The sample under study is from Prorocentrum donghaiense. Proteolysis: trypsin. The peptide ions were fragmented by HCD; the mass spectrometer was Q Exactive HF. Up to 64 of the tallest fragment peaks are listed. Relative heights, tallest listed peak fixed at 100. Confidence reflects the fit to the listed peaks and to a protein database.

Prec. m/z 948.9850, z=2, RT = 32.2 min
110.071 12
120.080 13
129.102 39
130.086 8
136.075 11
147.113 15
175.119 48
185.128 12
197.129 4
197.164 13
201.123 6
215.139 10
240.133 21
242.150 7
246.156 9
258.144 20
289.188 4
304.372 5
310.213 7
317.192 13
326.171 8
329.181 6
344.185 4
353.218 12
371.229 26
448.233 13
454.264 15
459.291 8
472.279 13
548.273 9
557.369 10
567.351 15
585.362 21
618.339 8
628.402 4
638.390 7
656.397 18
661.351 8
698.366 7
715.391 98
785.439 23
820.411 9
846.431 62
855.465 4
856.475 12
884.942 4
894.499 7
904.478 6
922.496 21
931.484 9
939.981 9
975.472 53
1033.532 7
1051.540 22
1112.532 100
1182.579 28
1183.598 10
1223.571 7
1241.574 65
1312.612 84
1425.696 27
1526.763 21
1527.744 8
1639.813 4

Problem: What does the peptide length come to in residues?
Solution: A total of 17 residues.

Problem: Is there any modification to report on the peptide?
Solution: No modification to report.

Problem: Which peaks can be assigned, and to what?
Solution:
* 175.119 = y1
* 246.156 = y2
* 317.192 = y3
* 448.233 = y4
* 618.339 = y6
* 715.391 = y7
* 846.431 = y8
* 975.472 = y9
* 1112.532 = y10
* 1241.574 = y11
* 1312.612 = y12
* 1425.696 = y13
* 1639.813 = y15
* 820.411 = y15²⁺
* 884.942 = y16²⁺
* 258.144 = b2
* 371.229 = b3
* 472.279 = b4
* 585.362 = b5
* 656.397 = b6
* 785.439 = b7
* 922.496 = b8
* 1051.540 = b9
* 1182.579 = b10
* 698.366 = y7-NH3
* 1223.571 = y11-H2O
* 240.133 = b2-H2O
* 353.218 = b3-H2O
* 454.264 = b4-H2O
* 567.351 = b5-H2O
* 638.390 = b6-H2O
* 904.478 = b8-H2O
* 1033.532 = b9-H2O
* 557.369 = a5
* 628.402 = a6
* 894.499 = a8
* 939.981 = precursor-H2O²⁺
* 185.128 = internal LA
* 197.129 = internal LT-H2O
* 215.139 = internal LT
* 110.071 = imm. H

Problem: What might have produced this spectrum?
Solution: KELTLAEHEMPGLMAAR, 99%